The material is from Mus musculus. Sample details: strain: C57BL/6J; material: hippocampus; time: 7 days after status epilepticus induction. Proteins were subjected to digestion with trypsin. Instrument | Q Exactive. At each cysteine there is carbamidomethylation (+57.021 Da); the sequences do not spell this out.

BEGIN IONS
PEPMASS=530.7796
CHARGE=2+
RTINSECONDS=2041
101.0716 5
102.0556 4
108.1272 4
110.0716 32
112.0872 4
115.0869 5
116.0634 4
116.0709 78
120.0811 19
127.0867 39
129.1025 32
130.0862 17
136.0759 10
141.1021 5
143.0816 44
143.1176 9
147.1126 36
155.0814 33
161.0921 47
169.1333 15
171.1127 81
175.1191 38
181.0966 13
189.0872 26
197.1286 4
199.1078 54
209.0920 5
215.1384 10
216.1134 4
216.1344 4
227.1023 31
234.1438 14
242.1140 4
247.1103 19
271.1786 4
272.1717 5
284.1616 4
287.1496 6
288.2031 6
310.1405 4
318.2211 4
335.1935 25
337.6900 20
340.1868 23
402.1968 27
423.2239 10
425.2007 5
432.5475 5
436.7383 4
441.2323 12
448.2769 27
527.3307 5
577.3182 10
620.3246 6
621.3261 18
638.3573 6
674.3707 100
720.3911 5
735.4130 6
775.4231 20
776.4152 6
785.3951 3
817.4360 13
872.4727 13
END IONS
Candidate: STPTPELTSK (prob. 99%)
Formula: C45H77N11O18 | Intensity explained: 38% | Cleavages seen: 8 of 9 | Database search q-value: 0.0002 | From protein: SH3-containing GRB2-like protein 3-interacting protein 1 (Sgip1, Q8VD37) | Protein positions: 179-188 | Species: Mus musculus
Peak identities: [(102.0556, "immonium E"), (129.1025, "y(1)-H2O"), (130.0862, "y(1)-NH3"), (147.1126, "y(1)"), (161.0921, "a(2)"), (189.0872, "b(2)"), (216.1344, "y(2)-H2O"), (234.1438, "y(2)"), (335.1935, "y(3)"), (337.6900, "y(6)++"), (340.1868, "int(PEL)"), (425.2007, "int(PTPE)"), (436.7383, "y(8)++"), (441.2323, "int(TPEL)"), (448.2769, "y(4)"), (577.3182, "y(5)"), (674.3707, "y(6)"), (775.4231, "y(7)"), (872.4727, "y(8)")]